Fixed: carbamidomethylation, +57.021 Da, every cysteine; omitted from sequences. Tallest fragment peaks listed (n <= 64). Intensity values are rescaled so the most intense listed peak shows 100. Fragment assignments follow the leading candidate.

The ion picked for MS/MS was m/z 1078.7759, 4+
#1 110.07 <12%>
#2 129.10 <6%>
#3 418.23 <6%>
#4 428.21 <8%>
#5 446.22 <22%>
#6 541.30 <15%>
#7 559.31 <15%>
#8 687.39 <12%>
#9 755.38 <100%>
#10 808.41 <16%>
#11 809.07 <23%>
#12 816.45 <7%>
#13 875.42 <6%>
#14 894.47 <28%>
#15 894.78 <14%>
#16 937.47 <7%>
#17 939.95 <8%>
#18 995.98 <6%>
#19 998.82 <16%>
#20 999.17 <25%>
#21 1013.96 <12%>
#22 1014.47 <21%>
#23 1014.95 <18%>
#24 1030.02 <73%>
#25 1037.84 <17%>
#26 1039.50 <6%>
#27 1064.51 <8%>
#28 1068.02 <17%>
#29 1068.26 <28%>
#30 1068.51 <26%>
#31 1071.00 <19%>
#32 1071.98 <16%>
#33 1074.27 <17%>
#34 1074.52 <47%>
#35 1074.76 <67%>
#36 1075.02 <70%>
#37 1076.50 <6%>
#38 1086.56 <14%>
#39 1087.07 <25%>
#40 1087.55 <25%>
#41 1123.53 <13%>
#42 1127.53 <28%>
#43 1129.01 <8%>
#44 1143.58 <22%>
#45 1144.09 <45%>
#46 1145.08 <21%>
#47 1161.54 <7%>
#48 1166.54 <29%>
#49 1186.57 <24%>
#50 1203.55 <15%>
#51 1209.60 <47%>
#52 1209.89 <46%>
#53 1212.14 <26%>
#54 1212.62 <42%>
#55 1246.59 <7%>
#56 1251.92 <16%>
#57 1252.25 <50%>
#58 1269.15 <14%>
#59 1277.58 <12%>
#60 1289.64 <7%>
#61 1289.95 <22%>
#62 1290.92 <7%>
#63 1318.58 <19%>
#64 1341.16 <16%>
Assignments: 755.38 = y7, 1277.58 = y11, 875.42 = y15^2, 1030.02 = y18^2 +PLV, 1086.56 = y19^2 +L, 1143.58 = y20^2 +N, 1212.14 = y21^2 +H, 808.41 = y21^3, 998.82 = y27^3, 1251.92 = y33^3, 1289.64 = y34^3 +L, 446.22 = b5, 559.31 = b6 +L, 687.39 = b7 +K, 816.45 = b8 +E, 1074.52 = b10 +EE, 1203.55 = b11 +E, 1318.58 = b12 +D, 1013.96 = b19^2, 1071.00 = b20^2 +N, 1127.53 = b21^2 +L, 1186.57 = b32^3, 428.21 = b5-18, 541.30 = b6-18, 1074.27 = prec-18^4, 110.07 = Imm-H, 1087.07 = y19^2+i, 1252.25 = y33^3+i
Putative peptide: TGSSLLKEEEEDGQEGSIHNLPLVTSQRPFYDGPMPTPR - 90%
PTMs: none
Chemical formula: C186H291N51O65S
Calculated mass: 4311.0754 Da
Matched intensity: 46%
Bonds covered: 14 of 38
Source protein: WD repeat and HMG-box DNA-binding protein 1 (WDHD1, O75717)
Residues: 391-429
Precursor neutral mass: 4311.074 Da
Order not shown by the fragments: T1-L5, G13-I18, P22-V24, T25-R28, P29-D32, G33-R39

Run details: The material is from Homo sapiens. Experimental condition: extract: whole proteome; method: triplex SILAC (light/medium/heavy), basic reversed-phase fractionation, Q Exactive; silac mix: light lenalidomide 1 uM, medium lenalidomide 10 uM, heavy DMSO; fraction: 12. Cleavage enzyme: trypsin. Fragmented by HCD.